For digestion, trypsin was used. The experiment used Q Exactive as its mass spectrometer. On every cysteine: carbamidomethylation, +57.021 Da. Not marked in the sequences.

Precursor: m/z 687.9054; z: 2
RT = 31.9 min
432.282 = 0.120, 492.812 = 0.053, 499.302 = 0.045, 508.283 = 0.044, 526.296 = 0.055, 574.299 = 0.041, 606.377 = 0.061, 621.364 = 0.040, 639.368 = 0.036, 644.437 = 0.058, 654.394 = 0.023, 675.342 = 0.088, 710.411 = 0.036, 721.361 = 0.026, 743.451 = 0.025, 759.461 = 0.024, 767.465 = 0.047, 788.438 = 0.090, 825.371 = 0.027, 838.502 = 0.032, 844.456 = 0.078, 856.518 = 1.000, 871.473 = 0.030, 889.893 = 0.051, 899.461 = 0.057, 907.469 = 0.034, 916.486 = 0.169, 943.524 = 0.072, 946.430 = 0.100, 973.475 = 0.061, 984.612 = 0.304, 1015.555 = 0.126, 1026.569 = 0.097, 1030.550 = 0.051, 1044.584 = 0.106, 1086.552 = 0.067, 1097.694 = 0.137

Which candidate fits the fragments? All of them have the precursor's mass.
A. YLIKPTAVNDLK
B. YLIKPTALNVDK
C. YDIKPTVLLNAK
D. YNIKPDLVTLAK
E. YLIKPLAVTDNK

D, which is YNIKPDLVTLAK. The matched b and y ions number 1 for A, 1 for B, 1 for C, 11 for D and 1 for E.

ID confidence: secure, 99%
Matched peaks: 432.282 [y4] | 644.437 [y6] | 759.461 [y7] | 856.518 [y8] | 984.612 [y9] | 492.812 [y9^2+] | 1097.694 [y10] | 606.377 [y11^2+] | 844.456 [b7] | 943.524 [b8] | 1044.584 [b9] | 838.502 [y8-H2O] | 1026.569 [b9-H2O]